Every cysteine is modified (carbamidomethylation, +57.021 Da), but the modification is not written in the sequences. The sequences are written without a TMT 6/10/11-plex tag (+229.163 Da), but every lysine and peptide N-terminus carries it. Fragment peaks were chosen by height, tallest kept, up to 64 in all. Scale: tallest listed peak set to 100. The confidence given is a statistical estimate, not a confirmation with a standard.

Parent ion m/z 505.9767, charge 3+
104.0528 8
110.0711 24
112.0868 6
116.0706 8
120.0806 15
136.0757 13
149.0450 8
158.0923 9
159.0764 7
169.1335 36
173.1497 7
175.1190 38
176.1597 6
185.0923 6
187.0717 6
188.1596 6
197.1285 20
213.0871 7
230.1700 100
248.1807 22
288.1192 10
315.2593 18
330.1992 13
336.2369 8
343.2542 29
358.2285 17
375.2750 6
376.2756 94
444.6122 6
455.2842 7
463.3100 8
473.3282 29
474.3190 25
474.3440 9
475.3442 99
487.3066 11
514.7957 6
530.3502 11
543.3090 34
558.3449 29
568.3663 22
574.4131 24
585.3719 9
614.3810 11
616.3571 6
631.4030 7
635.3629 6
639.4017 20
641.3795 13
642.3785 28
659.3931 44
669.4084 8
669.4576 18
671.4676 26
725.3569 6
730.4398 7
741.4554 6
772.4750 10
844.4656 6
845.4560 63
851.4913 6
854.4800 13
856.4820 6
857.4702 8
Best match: QSLTADPVVK
Chance of being right: 0.99
Mods: only the fixed ones; Chemical formula: C62[13C]8H120N14[15N]2O20; Theoretical neutral mass: 1514.9074 Da; Share of listed intensity explained: 45%; Cleavages seen: 7 of 9; From protein: Heat shock 70 kDa protein 4 (Hspa4, O88600); Residues: 755-764; Taxon: Rattus norvegicus; Stretches of unproven order: S2-L3, A5-D6
Peaks accounted for: y1 (376.2756), y2 (475.3442), y3 (574.4131), y4 (671.4676), y4^2 (336.2369), b1 (358.2285), b3 (558.3449), b4 (659.3931), b6 (845.4560), b4-H2O (641.3795), a3 (530.3502), int. TAD (288.1192), tag ion (230.1700)

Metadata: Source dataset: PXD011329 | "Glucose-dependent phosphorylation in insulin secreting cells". Sample organism: Rattus norvegicus. Sample details: strain: INS-1E; material: cell lysate; medium: Krebs-Ringer bicarbonate HEPES buffer; multiplexed conditions: high glucose 16.7 mM and low glucose 2.5 mM at 5, 30 and 60 min. Peptides were produced with trypsin as the protease. Instrument = LTQ Orbitrap Elite.